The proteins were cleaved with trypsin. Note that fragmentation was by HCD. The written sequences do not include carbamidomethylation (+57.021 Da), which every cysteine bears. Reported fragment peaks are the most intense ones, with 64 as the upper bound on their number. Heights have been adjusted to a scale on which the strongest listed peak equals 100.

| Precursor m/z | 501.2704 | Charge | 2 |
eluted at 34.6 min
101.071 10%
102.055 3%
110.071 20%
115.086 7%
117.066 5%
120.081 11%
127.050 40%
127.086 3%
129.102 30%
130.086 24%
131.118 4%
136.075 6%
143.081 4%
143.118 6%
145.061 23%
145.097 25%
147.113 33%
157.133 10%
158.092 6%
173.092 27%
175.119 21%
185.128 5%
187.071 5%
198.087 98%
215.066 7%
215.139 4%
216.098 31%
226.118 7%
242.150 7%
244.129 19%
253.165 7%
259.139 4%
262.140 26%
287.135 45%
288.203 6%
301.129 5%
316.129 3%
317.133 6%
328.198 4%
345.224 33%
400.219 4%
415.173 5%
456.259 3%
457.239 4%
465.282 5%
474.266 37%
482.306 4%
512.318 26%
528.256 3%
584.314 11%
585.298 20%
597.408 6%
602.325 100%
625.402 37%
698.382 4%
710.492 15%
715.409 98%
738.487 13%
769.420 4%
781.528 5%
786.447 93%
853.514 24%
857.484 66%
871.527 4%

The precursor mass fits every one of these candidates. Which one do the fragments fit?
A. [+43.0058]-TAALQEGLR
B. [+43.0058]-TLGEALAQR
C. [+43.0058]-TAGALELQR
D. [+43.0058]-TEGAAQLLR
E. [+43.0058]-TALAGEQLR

The answer is A, [+43.0058]-TAALQEGLR. b and y ions matched: 12 for A, 3 for B, 6 for C, 4 for D and 9 for E.

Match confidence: high
Assigned peaks: 175.119 = y1 | 288.203 = y2 | 345.224 = y3 | 474.266 = y4 | 602.325 = y5 | 715.409 = y6 | 786.447 = y7 | 857.484 = y8 | 145.061 = b1 | 216.098 = b2 | 287.135 = b3 | 400.219 = b4 | 158.092 = y1-17 | 328.198 = y3-17 | 456.259 = y4-18 | 457.239 = y4-17 | 584.314 = y5-18 | 585.298 = y5-17 | 698.382 = y6-17 | 769.420 = y7-17 | 198.087 = b2-18 | 117.066 = a1 | 259.139 = a3 | 115.086 = internal AA-28 | 143.081 = internal AA | 157.133 = internal AL-28 | 185.128 = internal AL | 187.071 = internal EG | 242.150 = internal LQ | 101.071 = imm(Q) | 102.055 = imm(E)